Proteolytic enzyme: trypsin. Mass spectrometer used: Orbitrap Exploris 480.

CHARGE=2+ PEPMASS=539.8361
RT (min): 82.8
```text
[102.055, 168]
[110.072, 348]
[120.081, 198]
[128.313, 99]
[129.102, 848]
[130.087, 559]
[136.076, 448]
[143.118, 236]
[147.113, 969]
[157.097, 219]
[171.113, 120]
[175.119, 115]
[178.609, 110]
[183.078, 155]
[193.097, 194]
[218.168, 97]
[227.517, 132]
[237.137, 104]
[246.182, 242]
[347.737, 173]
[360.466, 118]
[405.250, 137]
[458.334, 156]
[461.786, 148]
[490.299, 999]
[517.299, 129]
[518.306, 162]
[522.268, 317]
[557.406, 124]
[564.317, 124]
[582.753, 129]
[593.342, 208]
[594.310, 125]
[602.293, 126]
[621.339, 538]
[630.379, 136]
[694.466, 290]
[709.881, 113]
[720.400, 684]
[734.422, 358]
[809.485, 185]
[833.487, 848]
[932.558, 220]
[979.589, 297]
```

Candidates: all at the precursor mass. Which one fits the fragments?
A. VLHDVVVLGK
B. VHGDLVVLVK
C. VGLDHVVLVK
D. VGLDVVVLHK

C (VGLDHVVLVK).

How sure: 99%
Ion assignments:
110.072  immonium H
129.102  a2
130.087  y1-NH3
143.118  int. GL-CO
147.113  y1
157.097  b2
171.113  int. GL
237.137  int. HV
246.182  y2
347.737  y6²⁺
405.250  y7²⁺
458.334  y4
461.786  y8²⁺
490.299  y9²⁺
522.268  b5
557.406  y5
593.342  a6
621.339  b6
694.466  y6
720.400  b7
809.485  y7
833.487  b8
932.558  b9
979.589  y9